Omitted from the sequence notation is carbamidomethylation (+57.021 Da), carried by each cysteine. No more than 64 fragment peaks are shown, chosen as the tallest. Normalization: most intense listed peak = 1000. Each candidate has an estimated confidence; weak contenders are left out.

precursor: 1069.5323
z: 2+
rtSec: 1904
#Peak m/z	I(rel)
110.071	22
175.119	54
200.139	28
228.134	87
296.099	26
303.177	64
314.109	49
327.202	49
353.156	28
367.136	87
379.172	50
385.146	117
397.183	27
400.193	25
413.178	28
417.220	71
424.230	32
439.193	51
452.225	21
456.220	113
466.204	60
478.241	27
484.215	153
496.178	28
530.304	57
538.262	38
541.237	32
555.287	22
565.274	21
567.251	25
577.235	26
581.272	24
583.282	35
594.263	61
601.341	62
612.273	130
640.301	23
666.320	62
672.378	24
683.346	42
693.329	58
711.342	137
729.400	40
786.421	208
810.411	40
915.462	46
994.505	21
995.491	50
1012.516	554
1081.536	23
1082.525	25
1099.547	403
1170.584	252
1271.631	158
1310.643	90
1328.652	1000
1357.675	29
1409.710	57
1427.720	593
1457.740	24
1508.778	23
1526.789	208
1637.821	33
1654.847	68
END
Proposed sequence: SGSH[+15.9949]VQVVGTASPEGGAALNQR
Conf.: 70%
Alternative assignments: something else - 30%
Neutral mass: 2137.050 Da
Peaks accounted for: y14 = 1328.652; y15 = 1427.720; y10 = 1012.516; y11 = 1099.547; y12 = 1170.584; y16 = 1526.789; y8 = 786.421; y13 = 1271.631; b5 = 484.215; b7 = 711.342; b6 = 612.273; b4 = 385.146; a5 = 456.220; y14-H2O = 1310.643; b4-H2O = 367.136; VQ internal = 228.134; y3 = 417.220; y17 = 1654.847; y2 = 303.177; y5 = 601.341; b6-H2O = 594.263; b5-H2O = 466.204; b7-H2O = 693.329; y4 = 530.304; y15-H2O = 1409.710; y1 = 175.119; y10-NH3 = 995.491; VQV internal = 327.202; y9 = 915.462; a7 = 683.346; y7 = 729.400; b8 = 810.411; y17-NH3 = 1637.821; VQ-CO internal = 200.139; GSH[+15.9949]V internal = 397.183; y3-NH3 = 400.193; y11-NH3 = 1082.525; y6 = 672.378; y11-H2O = 1081.536; y16-H2O = 1508.778; imm H = 110.071; y10-H2O = 994.505

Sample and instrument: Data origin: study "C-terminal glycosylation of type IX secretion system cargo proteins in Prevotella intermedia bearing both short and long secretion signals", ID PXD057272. This one is from Prevotella intermedia ATCC 25611 = DSM 20706. Conditions of this sample: strain: ATCC 25611; medium: brain-heart infusion and tryptic soy broth with hemin, vitamin K and cysteine; time: 24 h growth. The protease here was trypsin. The instrument in this experiment was Orbitrap Fusion Lumos.